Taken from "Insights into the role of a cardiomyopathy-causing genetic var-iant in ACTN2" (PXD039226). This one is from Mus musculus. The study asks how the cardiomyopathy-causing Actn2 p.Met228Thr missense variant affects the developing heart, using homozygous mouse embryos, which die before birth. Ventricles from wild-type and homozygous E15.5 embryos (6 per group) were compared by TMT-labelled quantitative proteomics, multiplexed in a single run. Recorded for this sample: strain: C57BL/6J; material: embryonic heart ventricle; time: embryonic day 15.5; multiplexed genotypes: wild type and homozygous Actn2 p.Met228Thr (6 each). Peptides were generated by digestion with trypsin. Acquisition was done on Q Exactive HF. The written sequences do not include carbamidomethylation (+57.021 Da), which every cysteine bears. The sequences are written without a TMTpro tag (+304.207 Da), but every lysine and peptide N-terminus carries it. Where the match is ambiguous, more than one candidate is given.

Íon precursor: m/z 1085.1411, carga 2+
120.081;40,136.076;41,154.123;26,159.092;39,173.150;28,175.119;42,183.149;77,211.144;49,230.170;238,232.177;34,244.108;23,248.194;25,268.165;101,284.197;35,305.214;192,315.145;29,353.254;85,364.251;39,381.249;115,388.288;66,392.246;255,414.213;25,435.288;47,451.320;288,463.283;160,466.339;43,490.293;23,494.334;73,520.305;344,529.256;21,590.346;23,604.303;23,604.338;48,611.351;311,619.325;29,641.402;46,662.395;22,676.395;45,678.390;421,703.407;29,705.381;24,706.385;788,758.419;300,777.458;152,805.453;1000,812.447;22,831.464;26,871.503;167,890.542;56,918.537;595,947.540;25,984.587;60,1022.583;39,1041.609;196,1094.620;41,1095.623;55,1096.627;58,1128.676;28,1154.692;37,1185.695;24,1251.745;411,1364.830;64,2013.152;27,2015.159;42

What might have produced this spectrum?
SAGWVIPIGLLFCK, 99%

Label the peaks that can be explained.
m/z 451.320: y(1)
m/z 611.351: y(2)
m/z 758.419: y(3)
m/z 871.503: y(4)
m/z 984.587: y(5)
m/z 1041.609: y(6)
m/z 1154.692: y(7)
m/z 1251.745: y(8)
m/z 1364.830: y(9)
m/z 392.246: b(1)
m/z 463.283: b(2)
m/z 520.305: b(3)
m/z 706.385: b(4)
m/z 805.453: b(5)
m/z 918.537: b(6)
m/z 1128.676: b(8)
m/z 1185.695: b(9)
m/z 364.251: a(1)
m/z 435.288: a(2)
m/z 678.390: a(4)
m/z 777.458: a(5)
m/z 890.542: a(6)
m/z 183.149: int(IP-CO)
m/z 211.144: int(IP)
m/z 244.108: int(GW)
m/z 268.165: int(PIG)
m/z 284.197: int(IGL)
m/z 315.145: int(AGW)
m/z 381.249: int(IPIG)
m/z 414.213: int(AGWV)
m/z 494.334: int(PIGLL)
m/z 641.402: int(PIGLLF)
m/z 120.081: imm F
m/z 159.092: imm W
m/z 305.214: tag ion

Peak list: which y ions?
y1, y2, y3, y4, y5, y6, y7, y8 and y9.

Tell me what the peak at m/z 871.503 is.
m/z 871.503 = y(4); the last 4 residues (LFCK), charge 1+.

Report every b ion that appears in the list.
b1, b2, b3, b4, b5, b6, b8 and b9.

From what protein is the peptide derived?
Serotransferrin (Tf, Q921I1), residues 144 to 157 (other genes whose proteins hold it: 1).